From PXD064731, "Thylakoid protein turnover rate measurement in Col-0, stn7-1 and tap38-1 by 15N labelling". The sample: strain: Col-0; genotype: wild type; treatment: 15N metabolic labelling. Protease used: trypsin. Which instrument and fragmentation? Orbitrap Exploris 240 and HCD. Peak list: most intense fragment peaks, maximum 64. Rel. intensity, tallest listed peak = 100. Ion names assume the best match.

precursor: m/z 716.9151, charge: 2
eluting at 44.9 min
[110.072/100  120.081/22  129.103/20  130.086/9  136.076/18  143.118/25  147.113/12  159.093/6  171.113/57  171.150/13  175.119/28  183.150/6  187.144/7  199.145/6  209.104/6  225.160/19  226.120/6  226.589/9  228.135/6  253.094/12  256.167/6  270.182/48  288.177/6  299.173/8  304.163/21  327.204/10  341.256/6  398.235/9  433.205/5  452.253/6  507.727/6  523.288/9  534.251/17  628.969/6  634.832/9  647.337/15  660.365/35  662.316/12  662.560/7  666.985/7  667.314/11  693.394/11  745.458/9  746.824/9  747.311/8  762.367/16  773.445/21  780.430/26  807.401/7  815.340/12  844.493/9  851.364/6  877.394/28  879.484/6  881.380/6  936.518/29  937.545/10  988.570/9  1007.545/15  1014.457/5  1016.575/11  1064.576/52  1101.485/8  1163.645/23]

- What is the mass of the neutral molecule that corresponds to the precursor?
  1431.816 Da, calculated as (m/z − 1.00728) × 2.

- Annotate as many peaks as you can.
  m/z 147.11: y1+ +K
m/z 452.25: y4+ +AAY
m/z 523.29: y5+ +A
m/z 693.39: y7+ +GL
m/z 780.43: y8+ +S
m/z 936.52: y10+ +GV
m/z 1007.55: y11+ +A
m/z 1064.58: y12+ +G
m/z 1163.65: y13+ +V
m/z 171.11: b2+ +VA
m/z 270.18: b3+ +V
m/z 129.10: y1-H2O+
m/z 130.09: y1-NH3+
m/z 143.12: a2+
m/z 228.14: int VGA
m/z 256.17: int VVG
m/z 327.20: int AVVG
m/z 136.08: immonium Y

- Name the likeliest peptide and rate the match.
  VAVVGAGVSGLAAAYK, firm

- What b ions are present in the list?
  b2 and b3.

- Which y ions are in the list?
  y1, y4, y5, y7, y8, y10, y11, y12 and y13.